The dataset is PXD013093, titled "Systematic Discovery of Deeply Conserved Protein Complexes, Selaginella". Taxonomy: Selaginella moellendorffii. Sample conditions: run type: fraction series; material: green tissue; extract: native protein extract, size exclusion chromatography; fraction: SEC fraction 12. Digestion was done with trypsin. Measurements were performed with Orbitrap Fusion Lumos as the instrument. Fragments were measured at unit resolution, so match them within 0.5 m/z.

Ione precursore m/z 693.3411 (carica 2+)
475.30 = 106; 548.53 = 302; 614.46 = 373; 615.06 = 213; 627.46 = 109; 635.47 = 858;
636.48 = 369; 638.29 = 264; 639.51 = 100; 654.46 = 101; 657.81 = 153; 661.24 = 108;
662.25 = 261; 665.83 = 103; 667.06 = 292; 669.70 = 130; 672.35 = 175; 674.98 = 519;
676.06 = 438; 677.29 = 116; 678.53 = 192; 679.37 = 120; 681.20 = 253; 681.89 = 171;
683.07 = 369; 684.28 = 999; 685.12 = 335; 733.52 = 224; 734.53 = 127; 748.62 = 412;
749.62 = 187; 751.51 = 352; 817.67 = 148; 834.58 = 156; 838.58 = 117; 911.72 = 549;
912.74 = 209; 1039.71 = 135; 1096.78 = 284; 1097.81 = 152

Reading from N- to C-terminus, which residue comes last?
Lysine [K].

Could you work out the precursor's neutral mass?
Multiplying (m/z − 1.00728) by 2 gives a neutral mass of 1384.668 Da.

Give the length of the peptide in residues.
Peptide length = 13 residues.

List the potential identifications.
* ASMGQYISSQSVK 0.99

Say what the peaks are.
y5 at 548.53; y6 at 635.47; y7 at 748.62; y8 at 911.72; y9 at 1039.71; y10 at 1096.78; y11²⁺ at 614.46; b5 at 475.30; b6 at 638.29; b7 at 751.51; b8 at 838.58; b7-H2O at 733.52; prec-H2O²⁺ at 684.28; y6 isotope at 636.48; y7 isotope at 749.62; y8 isotope at 912.74; y10 isotope at 1097.81

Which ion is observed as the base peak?
m/z 684.28 is due to prec-H2O²⁺, that is, the whole peptide after loss of water.